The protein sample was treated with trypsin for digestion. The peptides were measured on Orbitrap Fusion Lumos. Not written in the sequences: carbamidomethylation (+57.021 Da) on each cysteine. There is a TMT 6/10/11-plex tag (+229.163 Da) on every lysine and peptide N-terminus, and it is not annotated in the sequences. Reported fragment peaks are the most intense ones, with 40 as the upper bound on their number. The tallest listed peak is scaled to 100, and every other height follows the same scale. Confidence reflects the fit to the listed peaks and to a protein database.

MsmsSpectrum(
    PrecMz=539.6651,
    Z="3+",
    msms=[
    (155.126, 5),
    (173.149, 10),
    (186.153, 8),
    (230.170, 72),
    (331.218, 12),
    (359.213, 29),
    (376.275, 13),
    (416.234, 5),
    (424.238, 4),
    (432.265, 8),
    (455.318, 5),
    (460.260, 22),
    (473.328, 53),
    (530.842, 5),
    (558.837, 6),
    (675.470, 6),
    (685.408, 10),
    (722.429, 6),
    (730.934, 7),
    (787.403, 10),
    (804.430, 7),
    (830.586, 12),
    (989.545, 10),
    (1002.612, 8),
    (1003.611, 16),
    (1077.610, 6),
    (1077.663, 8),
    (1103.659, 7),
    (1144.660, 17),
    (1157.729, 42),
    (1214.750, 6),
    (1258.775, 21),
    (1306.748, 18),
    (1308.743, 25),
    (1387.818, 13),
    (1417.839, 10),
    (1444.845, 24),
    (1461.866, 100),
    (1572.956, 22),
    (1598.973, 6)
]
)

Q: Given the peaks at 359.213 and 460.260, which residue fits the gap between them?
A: The residue matching the gap of 101.047 is threonine (T), residue mass 101.048.

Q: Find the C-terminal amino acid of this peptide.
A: Lysine (K)

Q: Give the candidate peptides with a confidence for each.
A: ETPTEKPK (firm)

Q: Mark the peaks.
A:
230.17 → cleaved tag
473.33 → y2+
1157.73 → y6+
359.21 → b1+
460.26 → b2+
1258.78 → y7+
1144.66 → b6+
376.28 → y1+
830.59 → y3+
331.22 → a1+
685.41 → internal-PTEK
787.40 → b5+
432.27 → a2+
455.32 → y2-H2O+
530.84 → y5++